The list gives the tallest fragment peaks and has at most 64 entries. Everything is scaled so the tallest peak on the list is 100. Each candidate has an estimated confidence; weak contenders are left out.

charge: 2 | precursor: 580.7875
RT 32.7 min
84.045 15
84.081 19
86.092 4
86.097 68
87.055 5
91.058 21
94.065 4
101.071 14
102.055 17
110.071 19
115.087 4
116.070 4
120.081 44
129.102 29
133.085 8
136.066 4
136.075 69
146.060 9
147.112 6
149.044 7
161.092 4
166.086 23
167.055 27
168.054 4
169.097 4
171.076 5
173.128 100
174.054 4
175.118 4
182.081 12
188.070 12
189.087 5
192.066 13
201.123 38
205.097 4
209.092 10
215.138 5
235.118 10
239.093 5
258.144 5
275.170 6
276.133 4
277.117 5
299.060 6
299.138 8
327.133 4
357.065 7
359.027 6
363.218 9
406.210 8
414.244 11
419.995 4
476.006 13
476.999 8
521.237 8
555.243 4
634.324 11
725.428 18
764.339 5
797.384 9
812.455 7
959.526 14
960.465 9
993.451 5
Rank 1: SIYYIDMQK 99%
Modified residues: none
Matched intensity: 48%
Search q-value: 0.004
Residues whose order the peaks leave open: S1-I2
Interpreted peaks: 173.128 (a2), 136.075 (imm Y), 86.097 (imm L/I), 201.123 (b2), 129.102 (y1-H2O), 84.081 (imm K-NH3), 84.045 (imm Q-NH3), 101.071 (imm Q), 634.324 (y5), 797.384 (y6), 521.237 (y4), 406.210 (y3), 275.170 (y2), 147.112 (y1), 258.144 (y2-NH3), 555.243 (YYID internal)

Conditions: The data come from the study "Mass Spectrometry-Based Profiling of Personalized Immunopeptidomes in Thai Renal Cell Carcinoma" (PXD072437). In terms of species, the sample is from Homo sapiens. Recorded for this sample: material: kidney tumour tissue; clinical group: renal cell carcinoma; extract: HLA class I immunopeptides (W6/32 immunoprecipitation); fraction: 3. Enzyme field: none; sample not digested. Measured on Q Exactive HF.